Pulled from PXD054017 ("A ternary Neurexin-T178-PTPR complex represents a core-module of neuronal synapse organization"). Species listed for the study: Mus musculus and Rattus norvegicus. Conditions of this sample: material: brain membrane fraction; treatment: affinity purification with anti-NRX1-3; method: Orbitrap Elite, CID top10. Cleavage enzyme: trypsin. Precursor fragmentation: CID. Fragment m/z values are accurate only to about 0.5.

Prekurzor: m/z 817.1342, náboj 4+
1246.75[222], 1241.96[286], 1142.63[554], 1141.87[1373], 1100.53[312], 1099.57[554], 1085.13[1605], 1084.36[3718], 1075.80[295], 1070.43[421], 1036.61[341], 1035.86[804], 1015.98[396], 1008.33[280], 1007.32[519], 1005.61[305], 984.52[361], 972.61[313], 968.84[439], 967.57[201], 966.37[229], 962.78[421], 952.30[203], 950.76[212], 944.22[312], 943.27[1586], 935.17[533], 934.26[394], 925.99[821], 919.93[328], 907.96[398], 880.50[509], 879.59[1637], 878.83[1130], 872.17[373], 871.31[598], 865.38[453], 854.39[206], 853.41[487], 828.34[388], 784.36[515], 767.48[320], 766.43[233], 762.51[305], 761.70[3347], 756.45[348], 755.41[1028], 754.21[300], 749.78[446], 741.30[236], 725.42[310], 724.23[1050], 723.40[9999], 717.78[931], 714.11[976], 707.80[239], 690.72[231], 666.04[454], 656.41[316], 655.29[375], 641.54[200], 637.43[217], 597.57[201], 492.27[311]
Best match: FSQEYESIDPGQQFTWEHS(fo)NLEVNKPK (prob. 60%); FSQEYESIDPGQQFTWEHSNLEVNK(fo)PK (prob. 15%); another sequence or form (prob. 25%)
These differ only in where the modification sits.
Observed mass: 3264.508 Da
Labelled peaks for the leading candidate:
1246.75[222] "?", 1241.96[286] "?", 1142.63[554] "?", 1141.87[1373] "y19^2+", 1100.53[312] "b9 iso1", 1099.57[554] "b9", 1085.13[1605] "?", 1084.36[3718] "y18^2+", 1075.80[295] "?", 1070.43[421] "?", 1036.61[341] "?", 1035.86[804] "y17^2+", 1015.98[396] "?", 1008.33[280] "?", 1007.32[519] "?", 1005.61[305] "?", 984.52[361] "b8", 972.61[313] "?", 968.84[439] "?", 967.57[201] "?", 966.37[229] "?", 962.78[421] "?", 952.30[203] "?", 950.76[212] "?", 944.22[312] "?", 943.27[1586] "y15^2+", 935.17[533] "?", 934.26[394] "?", 925.99[821] "?", 919.93[328] "?", 907.96[398] "?", 880.50[509] "?", 879.59[1637] "b15^2+", 878.83[1130] "y14^2+", 872.17[373] "b7 iso1", 871.31[598] "b7", 865.38[453] "?", 854.39[206] "?", 853.41[487] "?", 828.34[388] "?", 784.36[515] "b6", 767.48[320] "?", 766.43[233] "?", 762.51[305] "?", 761.70[3347] "y19^3+", 756.45[348] "?", 755.41[1028] "?", 754.21[300] "?", 749.78[446] "?", 741.30[236] "?", 725.42[310] "?", 724.23[1050] "?", 723.40[9999] "y18^3+", 717.78[931] "?", 714.11[976] "?", 707.80[239] "?", 690.72[231] "?", 666.04[454] "?", 656.41[316] "?", 655.29[375] "b5", 641.54[200] "?", 637.43[217] "?", 597.57[201] "?", 492.27[311] "b4"